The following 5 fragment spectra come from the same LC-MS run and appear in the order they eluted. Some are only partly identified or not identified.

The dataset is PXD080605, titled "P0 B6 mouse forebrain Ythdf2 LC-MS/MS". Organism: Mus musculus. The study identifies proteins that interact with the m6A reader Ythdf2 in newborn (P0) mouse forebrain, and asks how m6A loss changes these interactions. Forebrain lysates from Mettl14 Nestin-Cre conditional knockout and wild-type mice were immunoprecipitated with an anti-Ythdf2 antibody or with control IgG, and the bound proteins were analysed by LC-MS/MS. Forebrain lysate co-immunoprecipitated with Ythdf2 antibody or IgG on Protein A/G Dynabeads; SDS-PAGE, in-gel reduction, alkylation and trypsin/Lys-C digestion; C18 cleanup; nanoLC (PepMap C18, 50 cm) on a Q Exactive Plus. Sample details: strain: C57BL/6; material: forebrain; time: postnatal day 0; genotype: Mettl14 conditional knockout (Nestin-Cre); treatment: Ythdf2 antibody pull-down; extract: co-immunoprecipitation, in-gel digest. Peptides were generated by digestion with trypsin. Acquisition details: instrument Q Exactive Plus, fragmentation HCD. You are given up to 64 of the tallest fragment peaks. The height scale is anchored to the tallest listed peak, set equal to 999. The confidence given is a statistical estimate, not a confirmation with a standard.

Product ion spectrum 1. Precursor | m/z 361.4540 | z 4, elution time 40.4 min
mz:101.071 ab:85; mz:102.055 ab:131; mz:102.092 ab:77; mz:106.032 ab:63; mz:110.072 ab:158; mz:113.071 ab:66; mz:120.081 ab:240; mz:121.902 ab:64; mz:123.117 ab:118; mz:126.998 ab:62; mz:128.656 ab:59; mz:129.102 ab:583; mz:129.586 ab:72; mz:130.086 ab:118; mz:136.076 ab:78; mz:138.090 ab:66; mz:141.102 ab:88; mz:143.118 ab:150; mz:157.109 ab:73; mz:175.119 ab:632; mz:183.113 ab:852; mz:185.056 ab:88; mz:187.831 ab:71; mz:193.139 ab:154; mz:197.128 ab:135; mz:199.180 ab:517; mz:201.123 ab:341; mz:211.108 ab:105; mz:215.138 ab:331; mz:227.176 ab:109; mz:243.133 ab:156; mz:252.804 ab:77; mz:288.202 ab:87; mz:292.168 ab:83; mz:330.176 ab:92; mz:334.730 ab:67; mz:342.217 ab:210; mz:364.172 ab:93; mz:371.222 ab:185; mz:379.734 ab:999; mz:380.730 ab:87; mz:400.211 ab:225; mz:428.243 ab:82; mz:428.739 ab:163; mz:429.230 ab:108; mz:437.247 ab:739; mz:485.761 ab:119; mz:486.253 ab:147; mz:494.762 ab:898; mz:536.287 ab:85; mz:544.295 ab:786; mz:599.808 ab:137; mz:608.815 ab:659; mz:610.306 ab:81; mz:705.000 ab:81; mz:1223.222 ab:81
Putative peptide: LIEVDDE(cam)RKLR, 50%; or LIEVDDERK(cam)LR, 20%; or something else, 30%
Precursor neutral mass: 1441.787 Da
Ions assigned, assuming the first:
mz:101.071 ab:85 ?; mz:102.055 ab:131 Imm-E; mz:102.092 ab:77 ?; mz:106.032 ab:63 ?; mz:110.072 ab:158 ?; mz:113.071 ab:66 ?; mz:120.081 ab:240 ?; mz:121.902 ab:64 ?; mz:123.117 ab:118 ?; mz:126.998 ab:62 ?; mz:128.656 ab:59 ?; mz:129.102 ab:583 ?; mz:129.586 ab:72 ?; mz:130.086 ab:118 ?; mz:136.076 ab:78 ?; mz:138.090 ab:66 ?; mz:141.102 ab:88 ?; mz:143.118 ab:150 ?; mz:157.109 ab:73 y1-H2O; mz:175.119 ab:632 y1; mz:183.113 ab:852 ?; mz:185.056 ab:88 ?; mz:187.831 ab:71 ?; mz:193.139 ab:154 ?; mz:197.128 ab:135 ?; mz:199.180 ab:517 a2; mz:201.123 ab:341 ?; mz:211.108 ab:105 ?; mz:215.138 ab:331 int(IE-CO); mz:227.176 ab:109 b2; mz:243.133 ab:156 int(IE); mz:252.804 ab:77 ?; mz:288.202 ab:87 y2; mz:292.168 ab:83 ?; mz:330.176 ab:92 y7³⁺; mz:334.730 ab:67 ?; mz:342.217 ab:210 ?; mz:364.172 ab:93 ?; mz:371.222 ab:185 y5-NH3²⁺; mz:379.734 ab:999 y5²⁺; mz:380.730 ab:87 ?; mz:400.211 ab:225 ?; mz:428.243 ab:82 y6-H2O²⁺; mz:428.739 ab:163 y6-NH3²⁺; mz:429.230 ab:108 ?; mz:437.247 ab:739 y6²⁺; mz:485.761 ab:119 y7-H2O²⁺; mz:486.253 ab:147 ?; mz:494.762 ab:898 y7²⁺; mz:536.287 ab:85 ?; mz:544.295 ab:786 y8²⁺; mz:599.808 ab:137 y9-H2O²⁺; mz:608.815 ab:659 y9²⁺; mz:610.306 ab:81 ?; mz:705.000 ab:81 ?; mz:1223.222 ab:81 ?

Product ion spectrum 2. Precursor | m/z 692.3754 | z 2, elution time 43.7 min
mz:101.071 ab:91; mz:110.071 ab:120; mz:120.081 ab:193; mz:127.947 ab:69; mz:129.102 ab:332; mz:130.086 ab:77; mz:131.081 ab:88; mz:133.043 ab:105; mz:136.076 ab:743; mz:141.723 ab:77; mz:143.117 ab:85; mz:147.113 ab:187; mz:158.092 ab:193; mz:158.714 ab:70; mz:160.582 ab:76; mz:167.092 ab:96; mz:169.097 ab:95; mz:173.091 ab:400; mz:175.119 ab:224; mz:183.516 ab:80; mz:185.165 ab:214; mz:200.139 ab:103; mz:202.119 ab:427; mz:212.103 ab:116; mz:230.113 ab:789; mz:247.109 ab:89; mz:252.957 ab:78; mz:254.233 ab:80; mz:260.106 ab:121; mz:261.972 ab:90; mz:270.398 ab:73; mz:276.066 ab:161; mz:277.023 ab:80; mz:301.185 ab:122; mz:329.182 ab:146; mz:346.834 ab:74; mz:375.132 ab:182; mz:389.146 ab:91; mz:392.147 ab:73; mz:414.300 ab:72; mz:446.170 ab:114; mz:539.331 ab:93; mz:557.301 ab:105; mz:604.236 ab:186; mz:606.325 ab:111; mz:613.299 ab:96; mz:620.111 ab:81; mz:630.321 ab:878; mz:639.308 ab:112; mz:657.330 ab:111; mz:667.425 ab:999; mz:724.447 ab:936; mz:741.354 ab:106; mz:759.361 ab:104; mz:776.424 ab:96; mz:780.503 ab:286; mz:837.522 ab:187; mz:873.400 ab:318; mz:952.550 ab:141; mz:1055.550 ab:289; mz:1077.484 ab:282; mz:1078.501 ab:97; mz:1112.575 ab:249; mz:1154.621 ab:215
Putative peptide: (cam)-TAVC(cam)DIPPRGLK, 30%; or something else, 70%
Precursor neutral mass: 1382.736 Da
Ions assigned:
mz:101.071 ab:91 ?; mz:110.071 ab:120 ?; mz:120.081 ab:193 ?; mz:127.947 ab:69 ?; mz:129.102 ab:332 y1-H2O; mz:130.086 ab:77 y1-NH3; mz:131.081 ab:88 a1; mz:133.043 ab:105 Imm-C(cam); mz:136.076 ab:743 ?; mz:141.723 ab:77 ?; mz:143.117 ab:85 ?; mz:147.113 ab:187 y1; mz:158.092 ab:193 ?; mz:158.714 ab:70 ?; mz:160.582 ab:76 ?; mz:167.092 ab:96 ?; mz:169.097 ab:95 ?; mz:173.091 ab:400 ?; mz:175.119 ab:224 ?; mz:183.516 ab:80 ?; mz:185.165 ab:214 ?; mz:200.139 ab:103 ?; mz:202.119 ab:427 a2; mz:212.103 ab:116 b2-H2O; mz:230.113 ab:789 b2; mz:247.109 ab:89 ?; mz:252.957 ab:78 ?; mz:254.233 ab:80 ?; mz:260.106 ab:121 ?; mz:261.972 ab:90 ?; mz:270.398 ab:73 ?; mz:276.066 ab:161 ?; mz:277.023 ab:80 ?; mz:301.185 ab:122 a3; mz:329.182 ab:146 b3; mz:346.834 ab:74 ?; mz:375.132 ab:182 int(VC(cam)D); mz:389.146 ab:91 int(C(cam)DI); mz:392.147 ab:73 ?; mz:414.300 ab:72 ?; mz:446.170 ab:114 int(AVC(cam)D); mz:539.331 ab:93 ?; mz:557.301 ab:105 ?; mz:604.236 ab:186 b5; mz:606.325 ab:111 ?; mz:613.299 ab:96 ?; mz:620.111 ab:81 ?; mz:630.321 ab:878 ?; mz:639.308 ab:112 ?; mz:657.330 ab:111 ?; mz:667.425 ab:999 y6; mz:724.447 ab:936 ?; mz:741.354 ab:106 ?; mz:759.361 ab:104 ?; mz:776.424 ab:96 ?; mz:780.503 ab:286 y7; mz:837.522 ab:187 ?; mz:873.400 ab:318 ?; mz:952.550 ab:141 ?; mz:1055.550 ab:289 y9; mz:1077.484 ab:282 ?; mz:1078.501 ab:97 ?; mz:1112.575 ab:249 ?; mz:1154.621 ab:215 y10

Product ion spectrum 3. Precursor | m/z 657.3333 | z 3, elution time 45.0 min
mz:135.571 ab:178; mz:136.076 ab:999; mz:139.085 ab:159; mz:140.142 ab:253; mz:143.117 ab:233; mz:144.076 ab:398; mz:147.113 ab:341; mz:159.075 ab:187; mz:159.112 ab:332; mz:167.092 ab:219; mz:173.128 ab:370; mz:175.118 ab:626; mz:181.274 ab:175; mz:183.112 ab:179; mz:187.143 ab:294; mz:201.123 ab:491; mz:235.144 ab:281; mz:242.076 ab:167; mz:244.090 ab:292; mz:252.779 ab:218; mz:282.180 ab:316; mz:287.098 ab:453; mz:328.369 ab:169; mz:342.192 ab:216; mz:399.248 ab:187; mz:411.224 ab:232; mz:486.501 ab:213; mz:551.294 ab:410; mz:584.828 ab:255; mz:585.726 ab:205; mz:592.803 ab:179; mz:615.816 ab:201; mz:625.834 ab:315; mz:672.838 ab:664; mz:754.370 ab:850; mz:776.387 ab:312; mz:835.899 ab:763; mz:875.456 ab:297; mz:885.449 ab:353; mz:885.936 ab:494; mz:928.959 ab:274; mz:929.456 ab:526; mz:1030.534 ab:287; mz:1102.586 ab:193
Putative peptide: ISVYYNEASSH(cam)KYVPR, 55%; or ISVYYNEASSHK(cam)YVPR, 15%; or something else, 30%
Precursor neutral mass: 1968.978 Da
Ions assigned, assuming the first:
mz:135.571 ab:178 ?; mz:136.076 ab:999 Imm-Y; mz:139.085 ab:159 ?; mz:140.142 ab:253 ?; mz:143.117 ab:233 ?; mz:144.076 ab:398 ?; mz:147.113 ab:341 ?; mz:159.075 ab:187 int(AS); mz:159.112 ab:332 ?; mz:167.092 ab:219 ?; mz:173.128 ab:370 a2; mz:175.118 ab:626 y1; mz:181.274 ab:175 ?; mz:183.112 ab:179 b2-H2O; mz:187.143 ab:294 ?; mz:201.123 ab:491 b2; mz:235.144 ab:281 ?; mz:242.076 ab:167 ?; mz:244.090 ab:292 ?; mz:252.779 ab:218 ?; mz:282.180 ab:316 b3-H2O; mz:287.098 ab:453 ?; mz:328.369 ab:169 ?; mz:342.192 ab:216 ?; mz:399.248 ab:187 ?; mz:411.224 ab:232 ?; mz:486.501 ab:213 ?; mz:551.294 ab:410 y9²⁺; mz:584.828 ab:255 ?; mz:585.726 ab:205 ?; mz:592.803 ab:179 ?; mz:615.816 ab:201 y10²⁺; mz:625.834 ab:315 ?; mz:672.838 ab:664 y11²⁺; mz:754.370 ab:850 y12²⁺; mz:776.387 ab:312 ?; mz:835.899 ab:763 y13²⁺; mz:875.456 ab:297 ?; mz:885.449 ab:353 ?; mz:885.936 ab:494 ?; mz:928.959 ab:274 y15²⁺; mz:929.456 ab:526 y15²⁺ iso1; mz:1030.534 ab:287 y8; mz:1102.586 ab:193 ?

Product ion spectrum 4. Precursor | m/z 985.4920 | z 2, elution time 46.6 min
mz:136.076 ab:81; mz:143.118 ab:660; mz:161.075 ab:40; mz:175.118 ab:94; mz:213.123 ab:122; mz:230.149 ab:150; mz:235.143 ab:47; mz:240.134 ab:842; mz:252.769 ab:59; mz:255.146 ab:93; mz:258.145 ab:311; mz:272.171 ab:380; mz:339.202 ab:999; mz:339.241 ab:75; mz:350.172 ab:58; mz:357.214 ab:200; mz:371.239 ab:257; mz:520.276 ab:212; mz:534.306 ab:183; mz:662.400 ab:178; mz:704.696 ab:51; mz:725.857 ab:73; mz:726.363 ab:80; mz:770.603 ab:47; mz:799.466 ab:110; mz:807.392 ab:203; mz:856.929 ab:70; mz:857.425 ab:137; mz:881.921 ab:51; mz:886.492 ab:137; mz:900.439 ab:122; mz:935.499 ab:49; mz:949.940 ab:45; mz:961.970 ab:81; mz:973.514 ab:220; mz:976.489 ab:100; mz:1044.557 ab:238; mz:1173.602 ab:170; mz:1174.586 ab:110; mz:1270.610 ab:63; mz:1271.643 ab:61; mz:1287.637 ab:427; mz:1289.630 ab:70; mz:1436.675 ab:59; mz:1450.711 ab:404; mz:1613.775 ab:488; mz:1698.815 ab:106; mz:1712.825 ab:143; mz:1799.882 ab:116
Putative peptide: (cam)-ISVYYNEASSHKYVPR, 90%
Mods: carbamidomethylation on the N-terminus | Monoisotopic mass: 1968.9694 Da | Mass error: +0.0 ppm | Matched intensity: 90% | Cleavages seen: 15 of 15 | Precursor neutral mass: 1968.969 Da
Ions assigned:
mz:136.076 ab:81 Imm-Y; mz:143.118 ab:660 a1; mz:161.075 ab:40 ?; mz:175.118 ab:94 y1; mz:213.123 ab:122 ?; mz:230.149 ab:150 a2; mz:235.143 ab:47 ?; mz:240.134 ab:842 b2-H2O; mz:252.769 ab:59 ?; mz:255.146 ab:93 y2-NH3; mz:258.145 ab:311 b2; mz:272.171 ab:380 y2; mz:339.202 ab:999 b3-H2O; mz:339.241 ab:75 ?; mz:350.172 ab:58 int(SVY); mz:357.214 ab:200 b3; mz:371.239 ab:257 y3; mz:520.276 ab:212 b4; mz:534.306 ab:183 y4; mz:662.400 ab:178 y5; mz:704.696 ab:51 ?; mz:725.857 ab:73 y12²⁺; mz:726.363 ab:80 y12²⁺ iso1; mz:770.603 ab:47 ?; mz:799.466 ab:110 y6; mz:807.392 ab:203 y13²⁺; mz:856.929 ab:70 y14²⁺; mz:857.425 ab:137 y14²⁺ iso1; mz:881.921 ab:51 ?; mz:886.492 ab:137 y7; mz:900.439 ab:122 y15²⁺; mz:935.499 ab:49 ?; mz:949.940 ab:45 ?; mz:961.970 ab:81 ?; mz:973.514 ab:220 y8; mz:976.489 ab:100 precursor-H2O²⁺; mz:1044.557 ab:238 y9; mz:1173.602 ab:170 y10; mz:1174.586 ab:110 ?; mz:1270.610 ab:63 y11-NH3; mz:1271.643 ab:61 ?; mz:1287.637 ab:427 y11; mz:1289.630 ab:70 ?; mz:1436.675 ab:59 b12; mz:1450.711 ab:404 y12; mz:1613.775 ab:488 y13; mz:1698.815 ab:106 b14; mz:1712.825 ab:143 y14; mz:1799.882 ab:116 y15

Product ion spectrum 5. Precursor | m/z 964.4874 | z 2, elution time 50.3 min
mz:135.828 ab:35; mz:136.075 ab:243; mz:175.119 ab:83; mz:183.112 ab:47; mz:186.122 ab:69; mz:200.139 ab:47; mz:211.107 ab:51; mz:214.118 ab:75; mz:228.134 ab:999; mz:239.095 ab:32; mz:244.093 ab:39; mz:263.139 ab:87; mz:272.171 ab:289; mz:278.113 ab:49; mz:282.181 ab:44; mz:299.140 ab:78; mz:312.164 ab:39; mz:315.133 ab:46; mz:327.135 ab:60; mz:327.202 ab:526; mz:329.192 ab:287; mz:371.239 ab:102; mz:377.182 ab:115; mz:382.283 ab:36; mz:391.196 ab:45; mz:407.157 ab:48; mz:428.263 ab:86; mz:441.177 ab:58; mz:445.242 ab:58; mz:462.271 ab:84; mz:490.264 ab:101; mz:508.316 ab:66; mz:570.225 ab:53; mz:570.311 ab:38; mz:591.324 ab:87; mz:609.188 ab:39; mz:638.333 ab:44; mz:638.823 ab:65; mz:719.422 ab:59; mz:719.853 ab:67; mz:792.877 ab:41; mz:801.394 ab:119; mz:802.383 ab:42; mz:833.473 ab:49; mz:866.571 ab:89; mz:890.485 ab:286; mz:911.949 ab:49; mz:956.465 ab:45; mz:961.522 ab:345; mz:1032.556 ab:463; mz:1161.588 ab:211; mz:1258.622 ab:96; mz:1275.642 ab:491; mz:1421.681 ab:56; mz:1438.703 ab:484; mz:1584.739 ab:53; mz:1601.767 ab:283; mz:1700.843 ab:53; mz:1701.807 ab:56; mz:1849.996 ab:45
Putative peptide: unknown
Precursor neutral mass: 1926.960 Da